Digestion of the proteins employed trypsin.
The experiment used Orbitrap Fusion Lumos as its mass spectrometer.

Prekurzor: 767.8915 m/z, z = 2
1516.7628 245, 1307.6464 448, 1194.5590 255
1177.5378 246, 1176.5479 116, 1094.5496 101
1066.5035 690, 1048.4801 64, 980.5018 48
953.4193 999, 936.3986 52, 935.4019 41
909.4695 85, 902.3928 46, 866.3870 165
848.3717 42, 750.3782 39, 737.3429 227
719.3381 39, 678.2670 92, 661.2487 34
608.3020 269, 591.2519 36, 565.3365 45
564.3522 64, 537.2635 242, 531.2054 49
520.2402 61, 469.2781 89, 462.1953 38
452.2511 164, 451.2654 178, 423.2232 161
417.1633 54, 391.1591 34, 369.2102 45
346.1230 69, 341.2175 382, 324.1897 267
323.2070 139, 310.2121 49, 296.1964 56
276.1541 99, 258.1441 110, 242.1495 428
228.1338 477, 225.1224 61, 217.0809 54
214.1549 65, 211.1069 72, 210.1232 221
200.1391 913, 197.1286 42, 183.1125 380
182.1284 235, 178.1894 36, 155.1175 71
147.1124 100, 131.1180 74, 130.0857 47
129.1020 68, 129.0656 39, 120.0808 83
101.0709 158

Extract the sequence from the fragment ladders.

The neutral mass calculated from the precursor m/z 767.8915 and charge 2+ is 1533.768 Da.

Reading from the C-terminal end, the y series starts at water plus a proton (19.018):
y1 147.1124: +128.0946 = K
y2 276.1541: +129.0417 = E
y3 423.2232: +147.0691 = F
y4 537.2635: +114.0403 = N
y5 608.3020: +71.0385 = A
y6 737.3429: +129.0409 = E
y7 866.3870: +129.0441 = E
y8 953.4193: +87.0323 = S
y9 1066.5035: +113.0842 = L/I
y10 1194.5590: +128.0555 = Q
y11 1307.6464: +113.0874 = L/I
Between the last y ion and the whole peptide (MH+): 227.13 = maybe A + R, or L/I + N, or Q + V; order not shown

b ladder, read from the N-terminal end, beginning with a proton (1.007):
b2 228.1338: +227.1265 = maybe A + R, or L/I + N, or Q + V; order not shown
b3 341.2175: +113.0837 = L/I
b4 469.2781: +128.0606 = Q

Together the steps give [gap 227.1265]LQLSEEANFEK, with each open stretch written as its mass. Mass does not tell L from I, so L stands for either.

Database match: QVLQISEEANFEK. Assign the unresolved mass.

Gap 227.1265 -> QV (227.127)
Whole peptide: calculated 1533.767 Da, measured 1533.768.

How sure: 99%
Fragment assignments: {"y_1": 147.1124, "y_2": 276.1541, "y_3": 423.2232, "y_4": 537.2635, "y_5": 608.3020, "y_6": 737.3429, "y_7": 866.3870, "y_8": 953.4193, "y_9": 1066.5035, "y_10": 1194.5590, "y_11": 1307.6464, "b_2": 228.1338, "b_3": 341.2175, "b_4": 469.2781, "y_1-H2O": 129.1020, "y_1-NH3": 130.0857, "y_2-H2O": 258.1441, "y_4-NH3": 520.2402, "y_6-H2O": 719.3381, "y_7-H2O": 848.3717, "y_8-H2O": 935.4019, "y_8-NH3": 936.3986, "y_10-H2O": 1176.5479, "y_10-NH3": 1177.5378, "b_2-H2O": 210.1232, "b_2-NH3": 211.1069, "b_3-H2O": 323.2070, "b_3-NH3": 324.1897, "b_4-H2O": 451.2654, "b_4-NH3": 452.2511, "b_5-H2O": 564.3522, "b_5-NH3": 565.3365, "b_8-H2O": 909.4695, "b_9-H2O": 980.5018, "b_10-H2O": 1094.5496, "a_1": 101.0709, "a_2": 200.1391, "LQ-CO internal": 214.1549, "SE internal": 217.0809, "LQ internal": 242.1495, "SEE internal": 346.1230, "NFE internal": 391.1591, "SEEA internal": 417.1633, "EANF internal": 462.1953, "Imm-F": 120.0808}